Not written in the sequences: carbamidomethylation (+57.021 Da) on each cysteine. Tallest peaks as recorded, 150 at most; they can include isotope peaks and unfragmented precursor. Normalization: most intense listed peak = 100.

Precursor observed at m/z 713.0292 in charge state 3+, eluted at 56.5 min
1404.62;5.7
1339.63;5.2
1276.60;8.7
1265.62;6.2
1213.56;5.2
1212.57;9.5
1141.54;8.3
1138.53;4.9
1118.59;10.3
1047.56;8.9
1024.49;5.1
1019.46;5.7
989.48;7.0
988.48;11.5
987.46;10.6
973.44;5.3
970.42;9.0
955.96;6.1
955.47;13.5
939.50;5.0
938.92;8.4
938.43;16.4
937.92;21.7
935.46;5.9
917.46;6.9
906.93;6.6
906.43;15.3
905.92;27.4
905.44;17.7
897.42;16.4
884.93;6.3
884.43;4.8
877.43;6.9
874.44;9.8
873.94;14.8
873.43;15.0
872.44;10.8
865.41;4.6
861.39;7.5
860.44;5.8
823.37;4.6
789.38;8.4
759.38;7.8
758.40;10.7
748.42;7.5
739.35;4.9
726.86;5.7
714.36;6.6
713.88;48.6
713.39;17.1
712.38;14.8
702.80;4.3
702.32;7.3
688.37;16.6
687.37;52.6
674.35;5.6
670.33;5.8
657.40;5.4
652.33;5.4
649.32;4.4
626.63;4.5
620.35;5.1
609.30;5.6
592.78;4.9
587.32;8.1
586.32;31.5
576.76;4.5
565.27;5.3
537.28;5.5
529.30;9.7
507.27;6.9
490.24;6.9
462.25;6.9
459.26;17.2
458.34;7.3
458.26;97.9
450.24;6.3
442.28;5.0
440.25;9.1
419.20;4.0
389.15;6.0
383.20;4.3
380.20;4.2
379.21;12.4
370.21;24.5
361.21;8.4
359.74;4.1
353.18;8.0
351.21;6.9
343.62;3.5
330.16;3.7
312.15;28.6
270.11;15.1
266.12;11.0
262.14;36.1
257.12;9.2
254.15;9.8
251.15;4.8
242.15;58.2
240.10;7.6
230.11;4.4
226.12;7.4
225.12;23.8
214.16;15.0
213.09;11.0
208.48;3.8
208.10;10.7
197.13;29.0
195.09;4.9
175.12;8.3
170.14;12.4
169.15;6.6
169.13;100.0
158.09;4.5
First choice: LQQIAGHLADAM(ox)NATGAPVDK
Conf.: 99%
PTMs: oxidation on M12
Intensity explained: 41%
Cleavages seen: 14 of 20
Measured neutral mass: 2136.066 Da
Fragment ions: a2+ = 214.16 | b2-NH3+ = 225.12 | internal GAP = 226.12 | internal ATG = 230.11 | b2+ = 242.15 | y2+ = 262.14 | internal AGH = 266.12 | internal PVD = 312.15 | b3-NH3+ = 353.18 | y3+ = 361.21 | b3+ = 370.21 | internal IAGH = 379.21 | y4-H2O+ = 440.25 | y4+ = 458.26 | y4+ 13C = 459.26 | y5+ = 529.30 | y6+ = 586.32 | y6+ 13C = 587.32 | y7-NH3+ = 670.33 | y7+ = 687.37 | y7+ 13C = 688.37 | b7+ = 748.42 | y8+ = 758.40 | y9+ = 872.44 | y18++ = 884.43 | y18++ 13C = 884.93 | b20-NH3++ = 987.46 | b10+ = 1047.56 | b11+ = 1118.59 | b12+ = 1265.62 | y13+ = 1276.60

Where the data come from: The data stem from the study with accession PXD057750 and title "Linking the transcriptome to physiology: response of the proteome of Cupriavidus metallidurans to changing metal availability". The sample is from Cupriavidus metallidurans CH34. Experimental condition: medium: Tris-buffered mineral salt medium with sodium gluconate. Digestion of the proteins employed trypsin. Mass spectrometer Orbitrap Exploris 480, fragmentation HCD.